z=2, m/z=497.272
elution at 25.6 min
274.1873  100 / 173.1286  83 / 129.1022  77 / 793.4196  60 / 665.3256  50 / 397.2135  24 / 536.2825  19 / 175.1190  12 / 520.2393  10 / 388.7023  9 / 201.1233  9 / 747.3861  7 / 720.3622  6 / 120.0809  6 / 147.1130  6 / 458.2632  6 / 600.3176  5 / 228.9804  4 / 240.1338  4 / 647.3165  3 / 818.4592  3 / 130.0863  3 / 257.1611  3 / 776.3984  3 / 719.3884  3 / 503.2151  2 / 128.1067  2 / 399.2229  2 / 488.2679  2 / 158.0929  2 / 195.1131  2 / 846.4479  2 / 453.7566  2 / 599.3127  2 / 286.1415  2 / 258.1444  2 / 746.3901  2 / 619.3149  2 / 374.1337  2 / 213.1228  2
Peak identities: 120.0809 immonium F, 158.0929 y1-NH3, 173.1286 a2, 175.1190 y1, 201.1233 b2, 240.1338 int. KE-H2O, 257.1611 y2-NH3, 258.1444 int. KE, 274.1873 y2, 388.7023 y6-NH3 2+, 397.2135 y6 2+, 453.7566 y7 2+, 458.2632 b4, 488.2679 p-H2O 2+, 520.2393 int. KEFD, 536.2825 y4, 647.3165 y5-H2O, 665.3256 y5, 720.3622 b6, 776.3984 y6-NH3, 793.4196 y6
Proposed peptides:
1. SIKEFDVR: 0.99
PTMs: none
Chemical formula: C44H72N12O14
Intensity explained: 76%
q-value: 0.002
Stretches of unproven order: F5-D6

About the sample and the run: Sample details: organism: Metallosphaera javensis; material: whole cells; treatment: none (host monoculture). Peptides were produced with trypsin as the protease. Note that the data were acquired on Orbitrap Exploris 480 with HCD fragmentation.